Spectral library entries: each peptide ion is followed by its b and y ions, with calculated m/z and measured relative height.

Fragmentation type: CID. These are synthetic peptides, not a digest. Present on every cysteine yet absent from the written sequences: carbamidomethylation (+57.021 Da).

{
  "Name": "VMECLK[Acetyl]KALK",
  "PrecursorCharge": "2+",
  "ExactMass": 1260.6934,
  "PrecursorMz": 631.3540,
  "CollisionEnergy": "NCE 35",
  "peaks": [[231.116,11,"b(2)"],[260.197,11,"y(2)"],[331.234,23,"y(3)"],[360.159,6,"b(3)"],[371.763,3,"y(6)^2"],[402.193,2,"b(6)^2"],[451.778,28,"y(7)^2"],[459.329,23,"y(4)"],[466.241,3,"b(7)^2"],[501.759,11,"b(8)^2"],[516.299,71,"y(8)^2"],[520.189,5,"b(4)"],[558.301,2,"b(9)^2"],[581.820,100,"y(9)^2"],[742.519,29,"y(6)"],[803.379,23,"b(6)"],[902.549,54,"y(7)"],[931.474,8,"b(7)"],[1002.511,38,"b(8)"],[1031.592,78,"y(8)"],[1115.595,55,"b(9)"],[1162.632,4,"y(9)"]]
}

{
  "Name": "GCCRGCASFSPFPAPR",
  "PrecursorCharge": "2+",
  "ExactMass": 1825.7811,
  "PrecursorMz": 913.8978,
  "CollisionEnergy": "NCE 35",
  "peaks": [[272.172,7,"y(2)"],[343.209,10,"y(3)"],[378.090,5,"b(3)"],[440.262,29,"y(4)"],[455.160,2,"b(8)^2"],[459.745,5,"y(8)^2"],[503.261,2,"y(9)^2"],[528.694,5,"b(9)^2"],[534.191,20,"b(4)"],[538.780,5,"y(10)^2"],[572.210,10,"b(10)^2"],[587.330,12,"y(5)"],[591.213,12,"b(5)"],[618.795,5,"y(11)^2"],[620.736,17,"b(11)^2"],[647.306,5,"y(12)^2"],[684.383,56,"y(6)"],[694.271,15,"b(12)^2"],[725.356,32,"y(13)^2"],[742.797,15,"b(13)^2"],[751.243,17,"b(6)"],[771.415,59,"y(7)"],[778.316,17,"b(14)^2"],[805.372,88,"y(14)^2"],[822.280,29,"b(7)"],[826.842,17,"b(15)^2"],[885.387,76,"y(15)^2"],[918.483,5,"y(8)"],[1005.515,41,"y(9)"],[1056.381,17,"b(9)"],[1076.552,34,"y(10)"],[1143.413,39,"b(10)"],[1236.583,34,"y(11)"],[1240.466,5,"b(11)"],[1293.604,100,"y(12)"],[1387.534,68,"b(12)"],[1555.624,39,"b(14)"],[1609.736,7,"y(14)"],[1652.677,10,"b(15)"]]
}

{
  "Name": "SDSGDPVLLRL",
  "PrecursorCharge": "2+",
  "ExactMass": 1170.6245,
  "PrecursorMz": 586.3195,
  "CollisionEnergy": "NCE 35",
  "peaks": [[203.066,7,"b(2)"],[288.203,40,"y(2)"],[290.098,4,"b(3)"],[355.750,8,"y(6)^2"],[401.287,27,"y(3)"],[413.263,3,"y(7)^2"],[462.147,58,"b(5)"],[485.290,17,"y(9)^2"],[514.371,27,"y(4)"],[520.772,62,"b(10)^2"],[542.803,7,"y(10)^2"],[559.199,4,"b(6)"],[613.440,4,"y(5)"],[658.268,17,"b(7)"],[710.492,100,"y(6)"],[771.352,12,"b(8)"],[825.519,7,"y(7)"],[882.541,10,"y(8)"],[884.436,30,"b(9)"],[969.573,13,"y(9)"],[1040.537,3,"b(10)"]]
}

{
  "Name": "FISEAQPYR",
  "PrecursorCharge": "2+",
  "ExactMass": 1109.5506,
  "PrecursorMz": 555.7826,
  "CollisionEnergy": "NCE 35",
  "peaks": [[175.119,3,"y(1)"],[261.160,21,"b(2)"],[338.182,2,"y(2)"],[348.192,5,"b(3)"],[425.706,6,"y(7)^2"],[435.235,40,"y(3)"],[477.234,5,"b(4)"],[482.248,3,"y(8)^2"],[548.271,4,"b(5)"],[563.294,15,"y(4)"],[634.331,16,"y(5)"],[676.330,19,"b(6)"],[763.373,8,"y(6)"],[850.405,100,"y(7)"],[936.446,4,"b(8)"],[963.489,5,"y(8)"]]
}

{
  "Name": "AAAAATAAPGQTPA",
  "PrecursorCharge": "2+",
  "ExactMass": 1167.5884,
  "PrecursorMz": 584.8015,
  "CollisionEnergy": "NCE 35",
  "peaks": [[187.108,16,"y(2)"],[214.119,2,"b(3)"],[285.156,5,"b(4)"],[288.155,9,"y(3)"],[356.193,16,"b(5)"],[416.214,1,"y(4)"],[457.241,12,"b(6)"],[473.235,2,"y(5)"],[528.278,42,"b(7)"],[570.288,100,"y(6)"],[599.315,44,"b(8)"],[641.325,43,"y(7)"],[696.367,3,"b(9)"],[712.362,11,"y(8)"],[753.389,8,"b(10)"],[813.410,21,"y(9)"],[881.448,28,"b(11)"],[884.447,5,"y(10)"],[955.484,2,"y(11)"],[982.495,55,"b(12)"]]
}

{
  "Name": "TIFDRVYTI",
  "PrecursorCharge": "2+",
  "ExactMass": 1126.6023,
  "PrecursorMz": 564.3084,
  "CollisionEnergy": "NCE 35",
  "peaks": [[215.139,27,"b(2)"],[233.150,28,"y(2)"],[317.171,1,"b(5)^2"],[362.207,3,"b(3)"],[396.213,12,"y(3)"],[448.237,3,"b(7)^2"],[457.243,8,"y(7)^2"],[477.234,5,"b(4)"],[495.281,2,"y(4)"],[498.761,31,"b(8)^2"],[633.336,5,"b(5)"],[651.382,2,"y(5)"],[732.404,22,"b(6)"],[766.409,6,"y(6)"],[895.467,68,"b(7)"],[913.478,100,"y(7)"],[996.515,23,"b(8)"]]
}

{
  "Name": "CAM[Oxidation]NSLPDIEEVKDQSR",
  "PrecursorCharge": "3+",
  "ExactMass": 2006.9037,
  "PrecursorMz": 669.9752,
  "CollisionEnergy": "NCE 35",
  "peaks": [[232.075,9,"b(2)"],[262.151,4,"y(2)"],[366.704,6,"y(6)^2"],[379.110,10,"b(3)"],[390.210,13,"y(3)"],[431.225,5,"y(7)^2"],[493.153,5,"b(4)"],[495.746,4,"y(8)^2"],[505.237,16,"y(4)"],[552.288,36,"y(9)^2"],[580.185,9,"b(5)"],[609.802,9,"y(10)^2"],[633.331,25,"y(5)"],[658.328,100,"y(11)^2"],[693.269,8,"b(6)"],[714.870,53,"y(12)^2"],[732.400,9,"y(6)"],[758.386,45,"y(13)^2"],[790.322,1,"b(7)"],[809.858,4,"b(14)^2"],[815.408,57,"y(14)^2"],[861.442,9,"y(7)"],[873.887,5,"b(15)^2"],[888.925,70,"y(15)^2"],[905.349,4,"b(8)"],[917.403,3,"b(16)^2"],[924.444,5,"y(16)^2"],[990.485,5,"y(8)"],[1103.569,3,"y(9)"],[1315.649,6,"y(11)"]]
}